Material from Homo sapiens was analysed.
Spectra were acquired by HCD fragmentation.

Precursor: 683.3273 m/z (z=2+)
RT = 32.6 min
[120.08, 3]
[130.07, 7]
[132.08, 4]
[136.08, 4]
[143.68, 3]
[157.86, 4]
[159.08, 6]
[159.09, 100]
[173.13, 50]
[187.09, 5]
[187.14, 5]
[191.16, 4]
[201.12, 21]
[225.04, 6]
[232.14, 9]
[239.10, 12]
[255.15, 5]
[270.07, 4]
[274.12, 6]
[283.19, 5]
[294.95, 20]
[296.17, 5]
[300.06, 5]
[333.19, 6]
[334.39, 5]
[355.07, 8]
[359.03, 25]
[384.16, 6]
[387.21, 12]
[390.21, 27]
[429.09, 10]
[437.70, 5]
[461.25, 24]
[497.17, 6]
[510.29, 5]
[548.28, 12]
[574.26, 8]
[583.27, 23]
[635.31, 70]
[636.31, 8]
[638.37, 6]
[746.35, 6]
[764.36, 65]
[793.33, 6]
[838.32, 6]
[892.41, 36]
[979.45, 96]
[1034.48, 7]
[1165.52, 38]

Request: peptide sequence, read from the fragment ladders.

Since the precursor at m/z 683.3273 has charge 2+, its neutral mass is 1364.640 Da.

The y series is read from the C-terminus and starts from water plus a proton (19.018):
y2 232.14: +213.12 = a mass that would fit G + R, or N + V
y3 333.19: +101.05 = T
y4 390.21: +57.02 = G
y5 461.25: +71.04 = A
y6 548.28: +87.03 = S
y7 635.31: +87.03 = S
y8 764.36: +129.05 = E
y9 892.41: +128.05 = Q
y10 979.45: +87.04 = S
y11 1165.52: +186.07 = W
Interval from the last y ion to the full peptide (MH+): 200.13 = a mass that would fit L/I + S, or T + V

b-ion series, N-terminus onward, starting at 1.007 (a proton):
b2 201.12: +200.11 = a mass that would fit L/I + S, or T + V
b3 387.21: +186.09 = W

The steps fix <200.11>WSQESSAGT<213.12>, where a mass stands for residues that they leave open.

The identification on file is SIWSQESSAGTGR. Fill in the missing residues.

200.11 Da is SI, whose residues add up to 200.116.
213.12 Da is GR, whose residues add up to 213.123.
The peptide's calculated mass is 1364.632 Da.

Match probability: 99%
Labelled peaks: {"232.14": "y2", "333.19": "y3", "390.21": "y4", "461.25": "y5", "548.28": "y6", "635.31": "y7", "764.36": "y8", "892.41": "y9", "979.45": "y10", "1165.52": "y11", "583.27": "y11 2+", "201.12": "b2", "387.21": "b3", "746.35": "y8-H2O", "437.70": "y9-H2O 2+", "574.26": "y11-H2O 2+", "173.13": "a2", "274.12": "WS internal", "159.09": "immonium W"}